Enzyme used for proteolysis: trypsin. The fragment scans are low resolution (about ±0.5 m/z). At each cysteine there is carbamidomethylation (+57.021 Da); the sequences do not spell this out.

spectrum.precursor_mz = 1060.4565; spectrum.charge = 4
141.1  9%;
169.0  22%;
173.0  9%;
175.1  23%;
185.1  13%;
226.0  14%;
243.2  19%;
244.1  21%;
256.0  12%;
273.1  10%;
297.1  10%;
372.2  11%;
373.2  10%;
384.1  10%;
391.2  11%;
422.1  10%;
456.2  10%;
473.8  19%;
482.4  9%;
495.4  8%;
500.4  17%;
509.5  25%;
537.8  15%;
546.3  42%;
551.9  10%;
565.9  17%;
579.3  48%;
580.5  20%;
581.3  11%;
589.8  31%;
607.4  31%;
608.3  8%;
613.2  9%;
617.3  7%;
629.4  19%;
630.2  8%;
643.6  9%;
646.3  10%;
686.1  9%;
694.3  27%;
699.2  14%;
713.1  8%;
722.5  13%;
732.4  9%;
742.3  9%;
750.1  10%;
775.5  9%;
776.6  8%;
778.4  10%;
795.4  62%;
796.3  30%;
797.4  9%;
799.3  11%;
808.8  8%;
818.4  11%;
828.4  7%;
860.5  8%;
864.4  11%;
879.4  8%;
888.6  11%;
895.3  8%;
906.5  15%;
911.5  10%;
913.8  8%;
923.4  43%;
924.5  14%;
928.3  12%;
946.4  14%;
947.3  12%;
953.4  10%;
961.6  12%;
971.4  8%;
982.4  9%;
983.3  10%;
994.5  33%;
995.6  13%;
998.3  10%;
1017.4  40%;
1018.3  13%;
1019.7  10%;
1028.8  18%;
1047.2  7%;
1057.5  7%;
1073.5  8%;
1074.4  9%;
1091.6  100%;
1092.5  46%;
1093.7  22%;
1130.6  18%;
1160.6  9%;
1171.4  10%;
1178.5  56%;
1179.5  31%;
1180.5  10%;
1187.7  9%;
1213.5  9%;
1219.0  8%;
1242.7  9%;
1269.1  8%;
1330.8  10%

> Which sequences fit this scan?
NQEKESDDALTVNEETSEESHQMEGSGVSPAQTDSTSER
Confidence in the match: firm, 99%

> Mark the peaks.
175.1 -> y1 +R | 391.2 -> y3 +SE | 579.3 -> y5 +ST | 694.3 -> y6 +D | 795.4 -> y7 +T | 923.4 -> y8 +Q | 994.5 -> y9 +A | 1091.6 -> y10 +P | 546.3 -> y10(2+) | 1178.5 -> y11 +S | 589.8 -> y11(2+) | 1269.1 -> y24(2+) | 243.2 -> b2 +NQ | 372.2 -> b3 +E | 629.4 -> b5 +KE | 946.4 -> b8 +SDD | 473.8 -> b8(2+) | 1017.4 -> b9 +A | 509.5 -> b9(2+) | 565.9 -> b10(2+) +L | 1330.8 -> b12 +TV | 1073.5 -> y10-H2O | 1160.6 -> y11-H2O | 580.5 -> y5 iso1 | 630.2 -> b5 iso1 | 796.3 -> y7 iso1 | 924.5 -> y8 iso1 | 995.6 -> y9 iso1 | 1018.3 -> b9 iso1 | 1092.5 -> y10 iso1 | 1179.5 -> y11 iso1

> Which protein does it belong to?
Serine/threonine-protein phosphatase 4 regulatory subunit 2 (Ppp4r2, Q0VGB7), residues 326 to 364.

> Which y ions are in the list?
y1, y3, y5, y6, y7, y8, y9, y10, y11 and y24.

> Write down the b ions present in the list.
b2, b3, b5, b8, b9, b10 and b12.

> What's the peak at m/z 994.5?
The peak at m/z 994.5 belongs to y9, i.e. the last 9 residues (AQTDSTSER), charge 1+.